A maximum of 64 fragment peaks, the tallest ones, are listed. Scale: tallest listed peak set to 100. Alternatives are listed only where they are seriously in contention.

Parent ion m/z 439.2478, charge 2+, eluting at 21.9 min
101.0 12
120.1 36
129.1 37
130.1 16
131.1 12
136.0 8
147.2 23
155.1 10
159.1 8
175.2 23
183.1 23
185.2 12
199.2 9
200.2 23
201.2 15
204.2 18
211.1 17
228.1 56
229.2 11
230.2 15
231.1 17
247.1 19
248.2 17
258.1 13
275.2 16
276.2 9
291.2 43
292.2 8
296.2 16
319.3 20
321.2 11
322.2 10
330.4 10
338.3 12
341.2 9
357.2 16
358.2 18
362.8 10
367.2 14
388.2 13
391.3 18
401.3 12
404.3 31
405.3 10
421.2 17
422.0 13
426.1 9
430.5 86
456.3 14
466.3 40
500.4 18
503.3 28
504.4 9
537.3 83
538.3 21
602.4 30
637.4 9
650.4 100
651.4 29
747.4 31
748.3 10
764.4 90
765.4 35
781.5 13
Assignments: y5 650.4; y6 764.4; precursor-H2O++ 430.5; y4 537.3; b2 228.1; y3 466.3; y6 M+1 765.4; y5 M+1 651.4; a2 200.2; y1 175.2; y4 M+1 538.3; b2-NH3 211.1; y2 338.3; y2-NH3 321.2; b3 341.2; Imm-Y 136.0
ID: INLAQYR (firm, 99%)
Elemental formula: C39H64N12O11
Calculated monoisotopic mass: 876.4818 Da
Precursor error: -0.8 ppm
Matched intensity: 45%
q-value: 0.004
Source protein: ATP synthase subunit alpha (atpA, B8I577)
Protein's organism: Ruminiclostridium cellulolyticum
Precursor neutral mass: 876.481 Da
Order not fixed by the main ion series: none

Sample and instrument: Sample conditions: organism: Ruminiclostridium cellulolyticum + Desulfovibrio vulgaris + Methanospirillum hungatei + Methanosaeta concilii; strain: H10 + Hildenborough + JF-1 + GP6; material: cells (quad-culture cell pellet); medium: modified VM medium with 10 g/L cellulose. Enzymatic digestion was performed using trypsin. Fragmentation by HCD; spectra measured on LTQ Orbitrap Elite. The fragment scans are low resolution (about ±0.5 m/z).